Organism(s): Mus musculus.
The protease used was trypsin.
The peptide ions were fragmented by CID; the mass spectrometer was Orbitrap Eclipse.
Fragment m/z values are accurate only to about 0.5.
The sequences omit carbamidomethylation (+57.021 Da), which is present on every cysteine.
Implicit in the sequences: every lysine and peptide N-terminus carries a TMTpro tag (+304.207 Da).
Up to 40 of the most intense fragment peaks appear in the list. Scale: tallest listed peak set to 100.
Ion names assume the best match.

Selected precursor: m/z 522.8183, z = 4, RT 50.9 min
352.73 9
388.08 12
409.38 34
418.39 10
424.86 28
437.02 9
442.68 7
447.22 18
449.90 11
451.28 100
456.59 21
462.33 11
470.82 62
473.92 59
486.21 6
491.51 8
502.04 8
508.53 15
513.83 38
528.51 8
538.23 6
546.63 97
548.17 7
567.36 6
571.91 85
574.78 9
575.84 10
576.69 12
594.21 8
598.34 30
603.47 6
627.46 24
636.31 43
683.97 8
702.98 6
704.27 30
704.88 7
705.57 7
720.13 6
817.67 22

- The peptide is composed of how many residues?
  Peptide length = 11 residues.

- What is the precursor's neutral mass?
  In daltons, 2087.244, from (m/z − 1.00728) × 4.

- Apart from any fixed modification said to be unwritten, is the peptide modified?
  Negative.

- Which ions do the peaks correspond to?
  451.28 y1, 470.82 y3(2+), 528.51 y4(2+), 571.91 y5(2+), 636.31 y6(2+), 424.86 y6(3+), 486.21 y8(3+), 704.27 b4, 817.67 b5, 409.38 b5(2+), 473.92 b6(2+), 574.78 b8(2+), 603.47 b9(2+), 627.46 y6-H2O(2+), 683.97 y7-H2O(2+), 508.53 b7-H2O(2+)

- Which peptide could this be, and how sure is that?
  - QSLAIESDGKK: near certain

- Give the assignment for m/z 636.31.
  At m/z 636.31: y6(2+), corresponding to the last 6 residues (ESDGKK), charge 2+.